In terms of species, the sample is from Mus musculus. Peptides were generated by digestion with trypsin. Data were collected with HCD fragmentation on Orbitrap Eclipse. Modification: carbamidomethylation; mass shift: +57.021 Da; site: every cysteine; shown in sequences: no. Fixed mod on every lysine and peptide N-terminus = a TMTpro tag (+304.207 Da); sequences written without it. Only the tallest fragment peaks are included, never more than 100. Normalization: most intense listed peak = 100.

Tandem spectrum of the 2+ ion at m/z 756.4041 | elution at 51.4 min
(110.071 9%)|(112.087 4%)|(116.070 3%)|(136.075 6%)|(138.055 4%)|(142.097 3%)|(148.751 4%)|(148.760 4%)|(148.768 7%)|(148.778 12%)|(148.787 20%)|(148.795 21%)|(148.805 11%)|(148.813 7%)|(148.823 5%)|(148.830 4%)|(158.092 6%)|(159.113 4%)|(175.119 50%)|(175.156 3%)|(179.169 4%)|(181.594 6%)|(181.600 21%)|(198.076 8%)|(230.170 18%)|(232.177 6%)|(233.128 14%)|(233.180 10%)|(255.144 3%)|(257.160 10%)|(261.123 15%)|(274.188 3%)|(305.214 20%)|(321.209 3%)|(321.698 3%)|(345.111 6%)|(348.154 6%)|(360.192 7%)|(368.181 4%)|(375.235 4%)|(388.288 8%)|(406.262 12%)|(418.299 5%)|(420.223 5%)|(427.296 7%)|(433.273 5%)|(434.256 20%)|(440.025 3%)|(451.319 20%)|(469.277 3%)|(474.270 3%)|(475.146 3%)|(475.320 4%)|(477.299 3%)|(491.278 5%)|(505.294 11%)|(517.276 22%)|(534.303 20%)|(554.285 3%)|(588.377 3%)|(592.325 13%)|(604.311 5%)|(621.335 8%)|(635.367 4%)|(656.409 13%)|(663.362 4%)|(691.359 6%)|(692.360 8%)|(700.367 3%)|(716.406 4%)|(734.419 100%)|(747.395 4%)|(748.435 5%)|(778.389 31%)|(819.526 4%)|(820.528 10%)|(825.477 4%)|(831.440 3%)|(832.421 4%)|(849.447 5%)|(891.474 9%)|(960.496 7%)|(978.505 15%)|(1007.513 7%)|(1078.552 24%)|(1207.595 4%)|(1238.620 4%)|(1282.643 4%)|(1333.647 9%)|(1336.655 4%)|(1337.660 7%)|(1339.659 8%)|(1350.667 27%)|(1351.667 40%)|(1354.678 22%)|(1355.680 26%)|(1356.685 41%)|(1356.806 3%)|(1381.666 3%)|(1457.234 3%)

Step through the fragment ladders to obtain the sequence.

The precursor ion (m/z 756.4041, charge 2+) has a neutral mass of 1510.794 Da.

The y-ion series, read from the C-terminus, with a start of 19.018 (water plus a proton):
y1 175.119: +156.101 = R
y2 274.188: +99.069 = V
y4 534.303: +260.115 = a gap that may be L/I + M(+15.99), or P + Y (this step gives no order)
y5 621.335: +87.032 = S
y6 734.419: +113.084 = L/I
y7 849.447: +115.028 = D
y9 1007.513: +158.066 = a gap that may be A + S, or G + T (this step gives no order)
y10 1078.552: +71.039 = A
Between the last y ion and the whole peptide (MH+): 433.25 = E with the terminal +304.21

In the b series, reading runs from the N-terminus and begins at a proton (1.007):
b1 434.256: +433.249 = E with the terminal +304.21
b2 505.294: +71.038 = A
b3 592.325: +87.031 = S
b4 663.362: +71.037 = A
b5 778.389: +115.027 = D
b6 891.474: +113.085 = L/I
b7 978.505: +87.031 = S
b9 1238.620: +260.115 = a gap that may be L/I + M(+15.99), or P + Y (this step gives no order)
MH+ - H2O - last b ion: 255.17 = a gap that may be R + V (this step gives no order)

Reading, N- to C-terminus: EASADLS<gap 260.115>VR (unresolved stretches are given as masses). Mass does not tell L from I, so L stands for either.

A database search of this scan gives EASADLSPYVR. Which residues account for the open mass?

PY weighs 260.116, for the gap of 260.115.
Total: 1510.795 Da calculated, 1510.794 Da from the precursor.

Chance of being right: 99%
What each peak is: 112.087 -> R-NH3 immonium, 136.075 -> Y immonium, 158.092 -> y(1)-NH3+, 175.119 -> y(1)+, 233.128 -> PY-CO internal, 257.160 -> y(2)-NH3+, 261.123 -> PY internal, 274.188 -> y(2)+, 305.214 -> tag ion, 348.154 -> SPY internal, 360.192 -> PYV internal, 406.262 -> a(1)+, 420.223 -> y(3)-NH3+, 434.256 -> b(1)+, 477.299 -> a(2)+, 505.294 -> b(2)+, 517.276 -> y(4)-NH3+, 534.303 -> y(4)+, 592.325 -> b(3)+, 604.311 -> y(5)-NH3+, 621.335 -> y(5)+, 635.367 -> a(4)+, 663.362 -> b(4)+, 716.406 -> y(6)-H2O+, 734.419 -> y(6)+, 747.395 -> p-H2O++, 778.389 -> b(5)+, 831.440 -> y(7)-H2O+, 832.421 -> y(7)-NH3+, 849.447 -> y(7)+, 891.474 -> b(6)+, 960.496 -> b(7)-H2O+, 978.505 -> b(7)+, 1007.513 -> y(9)+, 1078.552 -> y(10)+, 1238.620 -> b(9)+